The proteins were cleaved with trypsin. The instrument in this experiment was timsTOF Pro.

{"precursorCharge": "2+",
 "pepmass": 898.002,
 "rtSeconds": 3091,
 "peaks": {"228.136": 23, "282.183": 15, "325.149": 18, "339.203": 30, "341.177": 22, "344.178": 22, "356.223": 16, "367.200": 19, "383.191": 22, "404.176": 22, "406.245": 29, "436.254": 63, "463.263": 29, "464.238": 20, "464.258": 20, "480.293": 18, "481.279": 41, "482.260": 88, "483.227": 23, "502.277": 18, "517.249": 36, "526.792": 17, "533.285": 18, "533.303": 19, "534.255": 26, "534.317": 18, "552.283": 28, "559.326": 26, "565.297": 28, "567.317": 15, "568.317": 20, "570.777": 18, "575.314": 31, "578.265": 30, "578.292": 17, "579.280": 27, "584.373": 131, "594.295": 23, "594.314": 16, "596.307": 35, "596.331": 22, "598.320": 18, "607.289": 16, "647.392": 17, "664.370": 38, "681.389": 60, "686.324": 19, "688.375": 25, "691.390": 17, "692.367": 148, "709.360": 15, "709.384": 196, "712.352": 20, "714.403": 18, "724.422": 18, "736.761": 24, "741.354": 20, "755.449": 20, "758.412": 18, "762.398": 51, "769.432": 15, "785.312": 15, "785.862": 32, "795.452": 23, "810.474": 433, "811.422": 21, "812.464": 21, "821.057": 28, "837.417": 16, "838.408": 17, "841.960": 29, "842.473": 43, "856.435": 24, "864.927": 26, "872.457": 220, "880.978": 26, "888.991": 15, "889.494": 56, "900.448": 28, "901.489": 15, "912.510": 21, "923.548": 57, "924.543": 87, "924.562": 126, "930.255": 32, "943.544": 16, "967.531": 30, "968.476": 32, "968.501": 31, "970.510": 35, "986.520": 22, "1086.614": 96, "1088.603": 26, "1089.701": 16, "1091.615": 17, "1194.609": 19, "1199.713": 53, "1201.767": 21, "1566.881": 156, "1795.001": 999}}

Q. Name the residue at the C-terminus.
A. Residue: lysine (K).

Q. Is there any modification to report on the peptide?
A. None.

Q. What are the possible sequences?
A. LDGPVNLYLPEPLQVK, 99%

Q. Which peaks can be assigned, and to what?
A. 339.203: int(PLQ), 383.191: b4, 464.258: b5-H2O, 482.260: b5, 565.297: int(PEPLQ), 578.292: b6-H2O, 579.280: b6-NH3, 584.373: y5, 596.307: b6, 681.389: a7, 691.390: b7-H2O, 692.367: b7-NH3, 709.384: b7, 755.449: y13++, 810.474: y7, 872.457: b8, 888.991: precursor-H2O++, 889.494: precursor-NH3++, 923.548: y8, 967.531: b9-H2O, 968.501: b9-NH3, 1086.614: y9, 1194.609: b11-NH3, 1199.713: y10, 1566.881: y14, 1795.001: precursor